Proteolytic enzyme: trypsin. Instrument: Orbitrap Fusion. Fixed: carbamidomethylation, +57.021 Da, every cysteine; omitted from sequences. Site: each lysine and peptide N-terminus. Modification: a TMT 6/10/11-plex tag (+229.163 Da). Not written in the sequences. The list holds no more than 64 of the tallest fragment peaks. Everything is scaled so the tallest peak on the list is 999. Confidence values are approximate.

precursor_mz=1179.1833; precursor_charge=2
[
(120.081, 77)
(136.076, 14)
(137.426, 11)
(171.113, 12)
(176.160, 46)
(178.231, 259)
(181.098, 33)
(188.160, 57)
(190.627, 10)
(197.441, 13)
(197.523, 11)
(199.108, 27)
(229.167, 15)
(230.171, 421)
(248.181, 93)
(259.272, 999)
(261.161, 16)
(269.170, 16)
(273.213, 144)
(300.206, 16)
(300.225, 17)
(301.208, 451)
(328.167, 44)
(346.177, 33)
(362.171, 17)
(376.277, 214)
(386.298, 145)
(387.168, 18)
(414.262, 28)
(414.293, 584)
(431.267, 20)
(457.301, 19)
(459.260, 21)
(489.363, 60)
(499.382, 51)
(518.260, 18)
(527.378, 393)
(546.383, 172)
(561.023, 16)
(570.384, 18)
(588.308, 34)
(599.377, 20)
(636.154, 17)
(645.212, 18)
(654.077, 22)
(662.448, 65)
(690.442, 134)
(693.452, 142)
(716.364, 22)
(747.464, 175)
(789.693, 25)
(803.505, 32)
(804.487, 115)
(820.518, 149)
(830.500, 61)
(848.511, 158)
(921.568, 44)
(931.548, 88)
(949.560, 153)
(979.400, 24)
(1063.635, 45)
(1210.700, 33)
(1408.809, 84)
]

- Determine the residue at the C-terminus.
  The residue is lysine (K).

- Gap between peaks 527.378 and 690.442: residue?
  The residue mass of tyrosine (Y) is 163.063, which matches the gap of 163.064.

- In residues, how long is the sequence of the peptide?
  It contains 17 residues.

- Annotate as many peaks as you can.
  {"y1 +K": 376.277, "y2 +L": 489.363, "y3 +G": 546.383, "y4 +F": 693.452, "y7 +LEQ": 1063.635, "y8 +F": 1210.700, "y10 +PT": 1408.809, "b1 +A": 301.208, "b2 +I": 414.293, "b3 +L": 527.378, "b4 +Y": 690.442, "b5 +G": 747.464, "b6 +T": 848.511, "b7 +T": 949.560, "y5-NH3": 804.487, "b6-H2O": 830.500, "b7-H2O": 931.548, "a1": 273.213, "a2": 386.298, "a3": 499.382, "a4": 662.448, "a6": 820.518, "a7": 921.568, "int. GL": 171.113, "int. TP-H2O": 181.098, "int. TP": 199.108, "int. FL": 261.161, "int. PTF-H2O": 328.167, "int. PTF": 346.177, "int. PTFL": 459.260, "int. FLEQ": 518.260, "int. PTFLE": 588.308, "int. PTFLEQ": 716.364, "F immonium": 120.081, "Y immonium": 136.076, "tag ion": 230.171}

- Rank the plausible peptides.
  AILYGTTPTFLEQFGLK
Probability correct: 99%